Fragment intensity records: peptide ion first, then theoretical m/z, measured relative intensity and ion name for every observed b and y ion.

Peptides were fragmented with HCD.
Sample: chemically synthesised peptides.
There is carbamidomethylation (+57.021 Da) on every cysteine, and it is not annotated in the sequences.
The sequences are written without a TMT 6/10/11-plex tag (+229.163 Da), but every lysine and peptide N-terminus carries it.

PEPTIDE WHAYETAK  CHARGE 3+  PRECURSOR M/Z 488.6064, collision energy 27
274.684:2 = y3++
277.158:21 = b2++
312.676:30 = b3++
339.205:1 = y4++
376.276:100 = y1
394.208:18 = b4++
416.250:2 = b1
420.737:2 = y5++
447.313:19 = y2
458.729:32 = b5++
509.253:9 = b6++
548.361:28 = y3
553.308:12 = b2
624.346:11 = b3
677.403:15 = y4
787.409:1 = b4
840.466:5 = y5
916.451:1 = b5

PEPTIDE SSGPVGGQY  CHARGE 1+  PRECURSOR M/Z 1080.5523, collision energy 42
182.081:2 = y1
317.202:47 = b1
404.234:52 = b2
461.256:100 = b3
558.308:18 = b4
620.304:2 = y6
657.377:19 = b5
714.398:16 = b6
771.420:9 = b7
899.478:2 = b8

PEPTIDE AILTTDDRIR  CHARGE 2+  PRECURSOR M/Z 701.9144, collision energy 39
175.119:62 = y1
288.203:29 = y2
301.207:100 = b1
414.291:57 = b2
444.304:25 = y3
527.375:29 = b3
559.331:7 = y4
628.423:15 = b4
844.498:9 = b6
959.525:10 = b7

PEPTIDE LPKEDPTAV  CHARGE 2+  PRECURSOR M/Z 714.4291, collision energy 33
343.254:11 = b1
387.224:2 = y4
463.807:3 = b4++
521.321:100 = b5++
620.371:6 = b7++
655.890:7 = b8++
1041.635:2 = b5
1085.604:6 = y8